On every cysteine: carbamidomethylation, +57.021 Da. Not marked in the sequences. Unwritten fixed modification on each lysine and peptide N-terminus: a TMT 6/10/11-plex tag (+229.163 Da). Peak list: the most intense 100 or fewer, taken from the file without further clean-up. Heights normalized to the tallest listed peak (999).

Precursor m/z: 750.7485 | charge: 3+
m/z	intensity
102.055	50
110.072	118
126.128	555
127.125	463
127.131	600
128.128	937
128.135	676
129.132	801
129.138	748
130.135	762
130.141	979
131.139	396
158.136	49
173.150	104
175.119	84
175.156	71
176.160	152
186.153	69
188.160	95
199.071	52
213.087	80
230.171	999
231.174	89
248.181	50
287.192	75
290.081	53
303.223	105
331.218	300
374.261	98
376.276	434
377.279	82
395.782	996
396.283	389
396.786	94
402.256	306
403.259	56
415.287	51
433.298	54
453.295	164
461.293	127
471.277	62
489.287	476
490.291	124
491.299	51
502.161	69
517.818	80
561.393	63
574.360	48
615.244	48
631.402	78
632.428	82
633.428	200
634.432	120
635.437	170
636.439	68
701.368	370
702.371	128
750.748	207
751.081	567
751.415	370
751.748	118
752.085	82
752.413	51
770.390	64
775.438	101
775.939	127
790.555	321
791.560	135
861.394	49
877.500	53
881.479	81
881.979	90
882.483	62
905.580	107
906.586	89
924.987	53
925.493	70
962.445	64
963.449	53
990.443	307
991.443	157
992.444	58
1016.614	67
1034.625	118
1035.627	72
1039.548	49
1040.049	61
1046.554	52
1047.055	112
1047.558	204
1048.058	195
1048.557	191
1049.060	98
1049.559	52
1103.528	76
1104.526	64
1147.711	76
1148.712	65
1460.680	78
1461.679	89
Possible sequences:
* TASPDCEIIEDGKK	confident, 98%
Modifications: only the fixed ones; Molecular formula: C88[13C]12H167N20[15N]3O32S; Calculated monoisotopic mass: 2249.2182 Da; Share of listed intensity explained: 79%; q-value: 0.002; Precursor neutral mass: 2249.224 Da; Peptide ends: one end was not made by the enzyme; Residues the ladder does not order: P4-D5, G12-K13
Explained peaks: y1 376.276, y3 790.555, y3++ 395.782, y4 905.580, y4++ 453.295, y5 1034.625, y5++ 517.818, y6 1147.711, y6++ 574.360, y9++ 775.438, y11++ 881.479, y12++ 924.987, b1 331.218, b2 402.256, b3 489.287, b5 701.368, b6 861.394, b7 990.443, b8 1103.528, b11 1460.680, y5-H2O 1016.614, b3-H2O 471.277, a1 303.223, a2 374.261, a3 461.293, a7 962.445, precursor+++ 750.748, internal PD 213.087, internal CE 290.081, internal GK 415.287, internal PDCE 502.161, internal PDCEI 615.244, imm(E) 102.055, whole tag 230.171, reporter 126.128, reporter 127.125, reporter 127.131, reporter 128.128, reporter 128.135, reporter 129.132, reporter 129.138, reporter 130.135, reporter 130.141, reporter 131.139, whole tag 13C 231.174, y1 13C 377.279, y3++ 13C 396.283, y3++ 13C2 396.786, b2 13C 403.259, b3 13C 490.291, b5 13C 702.371, y9++ 13C 775.939, y3 13C 791.560, y11++ 13C 881.979, y11++ 13C2 882.483, y4 13C 906.586, y12++ 13C 925.493, a7 13C 963.449, b7 13C 991.443, b7 13C2 992.444, y5 13C 1035.627, b8 13C 1104.526, y6 13C 1148.712, b11 13C 1461.679

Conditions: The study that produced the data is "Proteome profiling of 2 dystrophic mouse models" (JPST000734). This one is from Mus musculus. Conditions of this sample: strain: C57BL/6 background; material: tibialis anterior muscle; health: mixed: healthy and Duchenne muscular dystrophy models; multiplexed genotypes: wild type, mdx, mdx52 (3 mice each); fraction: IEF fraction 39. For digestion, trypsin was used. The peptide ions were fragmented by HCD; the mass spectrometer was Q Exactive.